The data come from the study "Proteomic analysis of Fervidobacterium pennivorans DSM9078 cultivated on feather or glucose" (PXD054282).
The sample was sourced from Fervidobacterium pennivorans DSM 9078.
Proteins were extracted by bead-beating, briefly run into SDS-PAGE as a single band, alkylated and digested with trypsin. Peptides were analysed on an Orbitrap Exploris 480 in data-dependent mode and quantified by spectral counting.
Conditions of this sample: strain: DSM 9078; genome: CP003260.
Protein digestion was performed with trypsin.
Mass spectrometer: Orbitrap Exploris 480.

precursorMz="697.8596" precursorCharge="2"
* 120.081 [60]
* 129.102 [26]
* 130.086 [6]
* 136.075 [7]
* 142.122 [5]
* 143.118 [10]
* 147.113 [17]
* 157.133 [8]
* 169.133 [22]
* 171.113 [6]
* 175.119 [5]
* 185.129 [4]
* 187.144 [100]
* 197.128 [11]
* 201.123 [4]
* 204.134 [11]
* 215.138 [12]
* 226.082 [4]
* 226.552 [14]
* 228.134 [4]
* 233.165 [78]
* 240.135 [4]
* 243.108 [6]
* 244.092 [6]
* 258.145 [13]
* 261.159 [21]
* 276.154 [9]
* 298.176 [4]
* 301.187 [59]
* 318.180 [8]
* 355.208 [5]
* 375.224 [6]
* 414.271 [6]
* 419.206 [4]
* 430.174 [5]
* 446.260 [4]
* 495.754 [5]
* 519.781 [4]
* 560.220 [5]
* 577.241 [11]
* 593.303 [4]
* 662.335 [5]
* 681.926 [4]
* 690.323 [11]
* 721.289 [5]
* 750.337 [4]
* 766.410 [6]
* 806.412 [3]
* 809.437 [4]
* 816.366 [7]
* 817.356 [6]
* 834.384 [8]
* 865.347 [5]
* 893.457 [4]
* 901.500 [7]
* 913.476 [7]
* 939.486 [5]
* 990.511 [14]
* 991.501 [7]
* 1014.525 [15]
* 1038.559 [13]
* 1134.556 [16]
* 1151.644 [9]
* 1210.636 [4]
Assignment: FIGSPSMNFIPGK (prob. 99%)
Theoretical neutral mass: 1393.7064 Da | Precursor mass error: -1.3 ppm | Source protein: Carbohydrate ABC transporter ATP-binding protein, CUT1 family (Ferpe_0412, H9UAK9) | Residues: 234-246 | Order taken from the database: F1-I2, M7-N8
Fragment annotation:
* 120.081 [60] = imm F
* 129.102 [26] = y1-H2O
* 130.086 [6] = y1-NH3
* 136.075 [7] = ?
* 142.122 [5] = ?
* 143.118 [10] = internal IG-CO
* 147.113 [17] = y1
* 157.133 [8] = ?
* 169.133 [22] = ?
* 171.113 [6] = internal IG
* 175.119 [5] = ?
* 185.129 [4] = ?
* 187.144 [100] = ?
* 197.128 [11] = ?
* 201.123 [4] = ?
* 204.134 [11] = y2
* 215.138 [12] = ?
* 226.082 [4] = ?
* 226.552 [14] = ?
* 228.134 [4] = ?
* 233.165 [78] = a2
* 240.135 [4] = internal IGS-H2O
* 243.108 [6] = ?
* 244.092 [6] = ?
* 258.145 [13] = internal IGS
* 261.159 [21] = b2
* 276.154 [9] = ?
* 298.176 [4] = ?
* 301.187 [59] = y3
* 318.180 [8] = b3
* 355.208 [5] = ?
* 375.224 [6] = ?
* 414.271 [6] = y4
* 419.206 [4] = ?
* 430.174 [5] = internal PSMN
* 446.260 [4] = ?
* 495.754 [5] = y9(2+)
* 519.781 [4] = ?
* 560.220 [5] = ?
* 577.241 [11] = internal PSMNF
* 593.303 [4] = ?
* 662.335 [5] = ?
* 681.926 [4] = ?
* 690.323 [11] = internal PSMNFI
* 721.289 [5] = ?
* 750.337 [4] = ?
* 766.410 [6] = ?
* 806.412 [3] = y7
* 809.437 [4] = ?
* 816.366 [7] = b8-H2O
* 817.356 [6] = b8-NH3
* 834.384 [8] = b8
* 865.347 [5] = ?
* 893.457 [4] = y8
* 901.500 [7] = ?
* 913.476 [7] = ?
* 939.486 [5] = ?
* 990.511 [14] = y9
* 991.501 [7] = ?
* 1014.525 [15] = ?
* 1038.559 [13] = ?
* 1134.556 [16] = y11
* 1151.644 [9] = ?
* 1210.636 [4] = ?